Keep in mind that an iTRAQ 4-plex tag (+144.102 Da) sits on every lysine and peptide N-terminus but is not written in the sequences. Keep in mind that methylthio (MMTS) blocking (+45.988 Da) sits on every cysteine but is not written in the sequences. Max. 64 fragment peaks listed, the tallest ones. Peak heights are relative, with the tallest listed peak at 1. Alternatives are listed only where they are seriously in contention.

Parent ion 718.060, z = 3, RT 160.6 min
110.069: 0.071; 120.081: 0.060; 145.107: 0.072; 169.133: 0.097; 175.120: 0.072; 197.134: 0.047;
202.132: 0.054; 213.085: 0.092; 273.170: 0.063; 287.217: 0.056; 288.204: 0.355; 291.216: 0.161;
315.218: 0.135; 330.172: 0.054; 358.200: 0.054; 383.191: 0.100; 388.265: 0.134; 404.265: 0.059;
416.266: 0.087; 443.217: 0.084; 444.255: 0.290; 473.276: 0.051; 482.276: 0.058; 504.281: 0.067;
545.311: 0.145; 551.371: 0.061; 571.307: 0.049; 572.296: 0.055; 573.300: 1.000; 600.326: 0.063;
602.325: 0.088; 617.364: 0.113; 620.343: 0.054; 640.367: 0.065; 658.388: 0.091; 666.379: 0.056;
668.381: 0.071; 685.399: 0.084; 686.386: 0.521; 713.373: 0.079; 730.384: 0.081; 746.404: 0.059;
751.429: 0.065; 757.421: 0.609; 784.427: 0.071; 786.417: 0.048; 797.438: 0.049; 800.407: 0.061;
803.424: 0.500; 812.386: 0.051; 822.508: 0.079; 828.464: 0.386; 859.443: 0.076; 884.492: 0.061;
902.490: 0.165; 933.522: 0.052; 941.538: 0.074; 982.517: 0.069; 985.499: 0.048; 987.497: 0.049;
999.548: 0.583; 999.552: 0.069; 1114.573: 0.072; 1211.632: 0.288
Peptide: GLEEIAALPDPVGEITDLR
Conf.: firm
Mods: only the fixed ones | Formula: C92[13C]3H158N23[15N]O32 | Monoisotopic mass: 2151.1545 Da | Intensity explained: 71% | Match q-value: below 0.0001 | Source protein: Gamma-glutamyl phosphate reductase (proA, A0A2W1KJN2) | Species: Acidithiobacillus ferrooxidans | Order taken from the database: T16-D17
Annotated peaks: y1 175.120 | y2 288.204 | y4 504.281 | y5 617.364 | y6 746.404 | y7 803.424 | y8 902.490 | y9 999.548 | y10 1114.573 | y11 1211.632 | b1 202.132 | b2 315.218 | b3 444.255 | b4 573.300 | b5 686.386 | b6 757.421 | b7 828.464 | b8 941.538 | y5-NH3 600.326 | y8-H2O 884.492 | y9-NH3 982.517 | b5-H2O 668.381 | a2 287.217 | a3 416.266 | a5 658.388 | int. PD 213.085 | int. PVGE 383.191 | int. EEIA 443.217

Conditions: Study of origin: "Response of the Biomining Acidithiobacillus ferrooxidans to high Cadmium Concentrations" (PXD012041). Sampled organism(s): Acidithiobacillus ferrooxidans ATCC 53993. Sample details: strain: ATCC 53993; material: cells; itraq mix: control (114), adapted to 100 mM CdSO4 (115), 60 min shock in 75 mM CdSO4 (116). Enzyme: trypsin. Source instrument: TripleTOF 5600.